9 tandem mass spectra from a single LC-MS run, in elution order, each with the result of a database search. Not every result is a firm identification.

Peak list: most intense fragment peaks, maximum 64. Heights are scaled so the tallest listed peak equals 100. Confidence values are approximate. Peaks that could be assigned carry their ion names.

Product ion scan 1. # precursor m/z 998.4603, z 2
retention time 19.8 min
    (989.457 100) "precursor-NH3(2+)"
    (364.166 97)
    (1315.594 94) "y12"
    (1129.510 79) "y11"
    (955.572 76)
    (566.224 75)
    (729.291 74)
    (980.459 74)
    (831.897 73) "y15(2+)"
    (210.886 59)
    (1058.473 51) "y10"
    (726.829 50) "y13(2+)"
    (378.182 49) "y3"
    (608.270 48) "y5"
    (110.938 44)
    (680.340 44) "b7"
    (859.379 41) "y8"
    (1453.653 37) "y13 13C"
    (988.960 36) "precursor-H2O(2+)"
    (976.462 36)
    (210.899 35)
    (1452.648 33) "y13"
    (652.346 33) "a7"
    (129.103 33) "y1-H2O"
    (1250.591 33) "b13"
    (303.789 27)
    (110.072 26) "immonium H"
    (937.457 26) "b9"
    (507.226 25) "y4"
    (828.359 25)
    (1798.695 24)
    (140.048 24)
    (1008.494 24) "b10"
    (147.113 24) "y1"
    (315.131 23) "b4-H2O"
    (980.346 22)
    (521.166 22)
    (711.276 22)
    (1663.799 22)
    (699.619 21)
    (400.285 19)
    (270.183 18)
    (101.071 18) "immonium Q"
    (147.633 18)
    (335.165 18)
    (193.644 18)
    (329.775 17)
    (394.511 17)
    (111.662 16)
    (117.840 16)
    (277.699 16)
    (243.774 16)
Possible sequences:
  SGSTPLHWAAQGGHTEC(cam)AK via the M+1 peak: 99%

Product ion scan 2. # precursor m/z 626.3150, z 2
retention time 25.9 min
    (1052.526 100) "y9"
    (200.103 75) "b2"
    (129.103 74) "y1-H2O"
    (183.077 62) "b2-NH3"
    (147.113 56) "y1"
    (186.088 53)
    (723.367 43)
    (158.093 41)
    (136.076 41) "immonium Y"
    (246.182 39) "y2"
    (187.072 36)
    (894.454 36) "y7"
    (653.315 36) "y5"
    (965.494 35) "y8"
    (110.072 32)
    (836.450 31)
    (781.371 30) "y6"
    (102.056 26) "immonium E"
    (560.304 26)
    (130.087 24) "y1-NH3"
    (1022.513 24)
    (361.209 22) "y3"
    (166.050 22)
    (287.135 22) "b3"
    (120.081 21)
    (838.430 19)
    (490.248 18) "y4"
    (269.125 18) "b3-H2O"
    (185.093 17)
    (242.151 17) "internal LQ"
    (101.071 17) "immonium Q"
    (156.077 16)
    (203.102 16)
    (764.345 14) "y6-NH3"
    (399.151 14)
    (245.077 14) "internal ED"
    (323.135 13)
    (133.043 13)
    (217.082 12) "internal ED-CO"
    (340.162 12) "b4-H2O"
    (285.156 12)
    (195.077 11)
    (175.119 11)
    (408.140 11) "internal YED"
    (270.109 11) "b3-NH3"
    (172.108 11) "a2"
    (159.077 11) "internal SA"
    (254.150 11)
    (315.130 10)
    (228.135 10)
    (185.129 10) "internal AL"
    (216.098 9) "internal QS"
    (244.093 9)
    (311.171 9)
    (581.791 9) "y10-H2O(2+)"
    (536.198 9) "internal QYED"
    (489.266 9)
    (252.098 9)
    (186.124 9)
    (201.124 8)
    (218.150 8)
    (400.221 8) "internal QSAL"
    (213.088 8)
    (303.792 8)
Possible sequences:
  AQSALQYEDVK: 99%

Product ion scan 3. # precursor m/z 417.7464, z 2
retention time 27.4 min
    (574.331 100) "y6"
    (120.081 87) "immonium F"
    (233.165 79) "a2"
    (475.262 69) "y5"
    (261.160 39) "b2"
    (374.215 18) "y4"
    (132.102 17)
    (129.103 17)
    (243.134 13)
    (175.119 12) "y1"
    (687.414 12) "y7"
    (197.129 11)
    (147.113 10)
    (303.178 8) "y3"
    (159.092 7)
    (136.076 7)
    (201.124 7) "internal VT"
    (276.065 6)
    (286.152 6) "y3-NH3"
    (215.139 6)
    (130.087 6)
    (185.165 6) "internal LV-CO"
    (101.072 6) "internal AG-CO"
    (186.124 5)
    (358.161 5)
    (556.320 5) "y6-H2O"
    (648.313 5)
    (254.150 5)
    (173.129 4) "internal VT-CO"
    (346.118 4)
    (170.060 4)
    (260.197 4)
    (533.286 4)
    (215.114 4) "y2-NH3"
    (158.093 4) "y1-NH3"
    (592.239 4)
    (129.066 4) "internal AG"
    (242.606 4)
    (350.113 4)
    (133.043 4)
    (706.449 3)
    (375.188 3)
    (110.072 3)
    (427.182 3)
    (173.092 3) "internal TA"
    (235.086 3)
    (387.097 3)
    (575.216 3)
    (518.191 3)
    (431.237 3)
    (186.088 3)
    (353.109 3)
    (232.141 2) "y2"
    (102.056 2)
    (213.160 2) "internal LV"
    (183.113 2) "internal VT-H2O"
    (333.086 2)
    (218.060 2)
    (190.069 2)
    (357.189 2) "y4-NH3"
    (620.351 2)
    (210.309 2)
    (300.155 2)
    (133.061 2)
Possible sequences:
  FLVTAAGR: 99%

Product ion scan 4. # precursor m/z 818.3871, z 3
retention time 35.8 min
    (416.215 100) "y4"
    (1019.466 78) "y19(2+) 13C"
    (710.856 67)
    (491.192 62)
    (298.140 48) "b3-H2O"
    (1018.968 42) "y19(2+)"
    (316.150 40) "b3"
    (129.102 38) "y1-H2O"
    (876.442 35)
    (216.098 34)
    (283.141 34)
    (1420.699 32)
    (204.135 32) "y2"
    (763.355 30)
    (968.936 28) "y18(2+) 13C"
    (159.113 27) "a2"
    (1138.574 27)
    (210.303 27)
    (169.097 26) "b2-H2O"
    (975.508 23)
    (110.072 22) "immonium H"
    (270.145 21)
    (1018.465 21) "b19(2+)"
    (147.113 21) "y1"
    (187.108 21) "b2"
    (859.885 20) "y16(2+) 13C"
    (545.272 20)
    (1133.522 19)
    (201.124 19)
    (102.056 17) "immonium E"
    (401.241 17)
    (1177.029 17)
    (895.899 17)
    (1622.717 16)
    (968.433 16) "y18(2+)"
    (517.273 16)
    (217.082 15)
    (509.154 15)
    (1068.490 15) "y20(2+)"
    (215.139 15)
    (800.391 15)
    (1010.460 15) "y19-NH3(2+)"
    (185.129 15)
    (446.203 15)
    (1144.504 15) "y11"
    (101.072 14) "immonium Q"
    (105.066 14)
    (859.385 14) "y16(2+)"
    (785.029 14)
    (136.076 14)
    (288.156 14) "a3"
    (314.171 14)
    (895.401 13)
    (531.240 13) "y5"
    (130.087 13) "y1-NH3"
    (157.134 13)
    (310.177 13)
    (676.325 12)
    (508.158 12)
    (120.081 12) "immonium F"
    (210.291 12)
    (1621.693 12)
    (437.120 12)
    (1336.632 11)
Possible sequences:
  VSEVTFAHELGHGFGSQHDPDGK via the M+2 peak: 90%

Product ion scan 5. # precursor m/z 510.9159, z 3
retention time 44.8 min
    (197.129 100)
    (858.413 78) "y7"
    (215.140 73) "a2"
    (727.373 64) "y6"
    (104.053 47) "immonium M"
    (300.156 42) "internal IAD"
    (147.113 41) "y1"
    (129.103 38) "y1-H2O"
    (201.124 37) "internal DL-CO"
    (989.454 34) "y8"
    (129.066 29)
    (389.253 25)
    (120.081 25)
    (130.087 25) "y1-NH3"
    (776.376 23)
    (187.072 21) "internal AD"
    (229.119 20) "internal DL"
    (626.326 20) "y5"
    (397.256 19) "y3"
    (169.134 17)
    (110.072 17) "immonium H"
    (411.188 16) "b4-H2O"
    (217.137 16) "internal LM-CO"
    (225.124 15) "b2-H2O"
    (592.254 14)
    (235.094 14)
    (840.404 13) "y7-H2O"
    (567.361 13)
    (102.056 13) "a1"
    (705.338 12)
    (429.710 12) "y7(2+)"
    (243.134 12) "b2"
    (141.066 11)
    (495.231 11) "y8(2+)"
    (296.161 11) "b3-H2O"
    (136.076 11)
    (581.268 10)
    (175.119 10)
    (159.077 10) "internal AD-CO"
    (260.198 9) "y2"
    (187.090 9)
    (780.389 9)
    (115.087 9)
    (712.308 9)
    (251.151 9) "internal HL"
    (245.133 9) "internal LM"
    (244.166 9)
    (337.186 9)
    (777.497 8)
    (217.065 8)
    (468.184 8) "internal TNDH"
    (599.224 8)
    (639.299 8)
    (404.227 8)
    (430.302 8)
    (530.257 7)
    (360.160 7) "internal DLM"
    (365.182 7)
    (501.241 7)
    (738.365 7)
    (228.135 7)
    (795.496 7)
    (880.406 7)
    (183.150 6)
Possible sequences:
  EIADLMMTNDHLK: 99%

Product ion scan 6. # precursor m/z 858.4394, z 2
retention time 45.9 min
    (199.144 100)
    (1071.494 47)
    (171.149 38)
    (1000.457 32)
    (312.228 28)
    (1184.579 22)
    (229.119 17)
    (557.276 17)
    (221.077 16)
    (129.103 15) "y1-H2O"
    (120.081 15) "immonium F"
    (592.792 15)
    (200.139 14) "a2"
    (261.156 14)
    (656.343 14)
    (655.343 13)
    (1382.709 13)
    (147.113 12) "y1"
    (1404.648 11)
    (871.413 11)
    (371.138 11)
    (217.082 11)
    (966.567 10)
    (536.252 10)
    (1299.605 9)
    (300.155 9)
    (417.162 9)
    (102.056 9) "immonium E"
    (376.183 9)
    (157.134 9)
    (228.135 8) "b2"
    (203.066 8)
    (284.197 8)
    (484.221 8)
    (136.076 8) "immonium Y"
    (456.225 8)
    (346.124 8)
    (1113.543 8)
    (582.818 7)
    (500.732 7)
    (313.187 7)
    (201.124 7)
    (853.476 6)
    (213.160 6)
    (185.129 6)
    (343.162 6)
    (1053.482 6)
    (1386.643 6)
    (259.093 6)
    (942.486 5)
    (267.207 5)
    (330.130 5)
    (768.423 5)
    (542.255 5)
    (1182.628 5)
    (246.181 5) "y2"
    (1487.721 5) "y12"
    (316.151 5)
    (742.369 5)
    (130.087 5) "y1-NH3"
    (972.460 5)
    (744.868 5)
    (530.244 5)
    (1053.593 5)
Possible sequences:
  NLTDEEKESYLFVK via the M+1 peak: 35%
  DIGDIDEIRLGQEGGK via the M+1 peak: 15%

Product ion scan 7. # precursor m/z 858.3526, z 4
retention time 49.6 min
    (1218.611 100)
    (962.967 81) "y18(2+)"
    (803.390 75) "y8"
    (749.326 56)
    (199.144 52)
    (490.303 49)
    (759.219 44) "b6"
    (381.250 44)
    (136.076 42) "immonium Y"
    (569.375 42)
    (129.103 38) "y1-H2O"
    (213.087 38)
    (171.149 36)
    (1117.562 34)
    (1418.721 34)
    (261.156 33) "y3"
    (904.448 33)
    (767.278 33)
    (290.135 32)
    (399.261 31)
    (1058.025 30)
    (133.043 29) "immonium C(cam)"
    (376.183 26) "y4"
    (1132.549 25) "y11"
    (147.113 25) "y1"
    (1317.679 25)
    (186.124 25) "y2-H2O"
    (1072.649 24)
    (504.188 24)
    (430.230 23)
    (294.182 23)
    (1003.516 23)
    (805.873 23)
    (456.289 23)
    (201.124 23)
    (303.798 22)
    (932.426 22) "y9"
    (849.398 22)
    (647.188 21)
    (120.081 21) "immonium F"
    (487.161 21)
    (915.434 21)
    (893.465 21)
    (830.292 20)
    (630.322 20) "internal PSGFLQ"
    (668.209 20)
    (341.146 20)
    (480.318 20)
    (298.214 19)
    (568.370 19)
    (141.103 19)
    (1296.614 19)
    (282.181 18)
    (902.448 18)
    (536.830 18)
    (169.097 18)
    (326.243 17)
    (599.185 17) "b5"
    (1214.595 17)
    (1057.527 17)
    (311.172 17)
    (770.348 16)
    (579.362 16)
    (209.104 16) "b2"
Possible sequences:
  AHDC(cam)DC(cam)VPDC(cam)N(deam)C(cam)PSGFLQYSIEPSKDDGGK via the M+1 peak: 80%
  AHDC(cam)DC(cam)VPDC(cam)NC(cam)PSGFLQYSIEPSKDDGGK via the M+2 peak: 10%

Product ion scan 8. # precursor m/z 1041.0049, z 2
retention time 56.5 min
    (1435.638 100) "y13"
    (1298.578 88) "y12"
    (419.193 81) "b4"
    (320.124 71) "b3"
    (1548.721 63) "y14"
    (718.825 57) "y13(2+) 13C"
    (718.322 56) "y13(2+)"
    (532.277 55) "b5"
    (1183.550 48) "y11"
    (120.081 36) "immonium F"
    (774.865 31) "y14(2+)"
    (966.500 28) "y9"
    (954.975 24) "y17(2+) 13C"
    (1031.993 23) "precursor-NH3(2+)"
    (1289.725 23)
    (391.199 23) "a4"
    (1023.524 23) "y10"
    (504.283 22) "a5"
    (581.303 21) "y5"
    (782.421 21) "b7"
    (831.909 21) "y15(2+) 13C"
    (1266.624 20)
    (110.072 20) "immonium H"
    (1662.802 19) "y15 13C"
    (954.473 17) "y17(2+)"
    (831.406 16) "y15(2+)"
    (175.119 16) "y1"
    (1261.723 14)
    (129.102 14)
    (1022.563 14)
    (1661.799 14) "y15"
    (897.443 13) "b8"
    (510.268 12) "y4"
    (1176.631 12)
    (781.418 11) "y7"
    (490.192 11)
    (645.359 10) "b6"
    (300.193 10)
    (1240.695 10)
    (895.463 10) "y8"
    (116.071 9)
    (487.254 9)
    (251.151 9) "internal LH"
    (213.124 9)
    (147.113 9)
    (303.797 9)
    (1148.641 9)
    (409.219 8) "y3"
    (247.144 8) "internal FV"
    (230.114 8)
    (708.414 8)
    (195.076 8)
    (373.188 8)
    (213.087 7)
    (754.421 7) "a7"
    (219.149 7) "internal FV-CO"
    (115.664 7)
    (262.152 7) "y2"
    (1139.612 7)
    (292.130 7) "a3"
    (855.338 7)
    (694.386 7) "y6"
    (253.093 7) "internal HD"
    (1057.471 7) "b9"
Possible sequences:
  GDFVILHDC(cam)GANSIATFSR via the M+1 peak: 99%

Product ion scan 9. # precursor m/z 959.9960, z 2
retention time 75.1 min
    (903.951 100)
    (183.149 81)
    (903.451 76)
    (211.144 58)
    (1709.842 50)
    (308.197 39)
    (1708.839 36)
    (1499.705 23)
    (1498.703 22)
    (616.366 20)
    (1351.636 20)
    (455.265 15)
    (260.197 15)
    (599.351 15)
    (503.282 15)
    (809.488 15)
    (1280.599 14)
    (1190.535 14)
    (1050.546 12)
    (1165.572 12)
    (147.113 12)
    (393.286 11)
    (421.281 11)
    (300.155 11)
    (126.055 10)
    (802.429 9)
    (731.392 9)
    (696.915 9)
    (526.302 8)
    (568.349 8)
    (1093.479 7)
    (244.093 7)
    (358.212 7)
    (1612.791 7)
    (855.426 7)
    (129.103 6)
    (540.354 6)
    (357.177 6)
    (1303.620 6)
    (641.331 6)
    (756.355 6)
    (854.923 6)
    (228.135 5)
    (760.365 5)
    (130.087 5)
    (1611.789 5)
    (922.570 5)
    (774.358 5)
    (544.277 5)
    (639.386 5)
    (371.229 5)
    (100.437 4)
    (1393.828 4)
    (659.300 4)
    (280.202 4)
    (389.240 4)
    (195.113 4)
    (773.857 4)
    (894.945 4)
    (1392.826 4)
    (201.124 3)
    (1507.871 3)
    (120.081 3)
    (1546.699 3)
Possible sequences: not identified

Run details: Sample from Actinia fragacea. Experimental condition: extract: SDT buffer protein extract, trypsin digest. Digestion protease: trypsin. Fragment spectra were generated by HCD and measured on Q Exactive HF.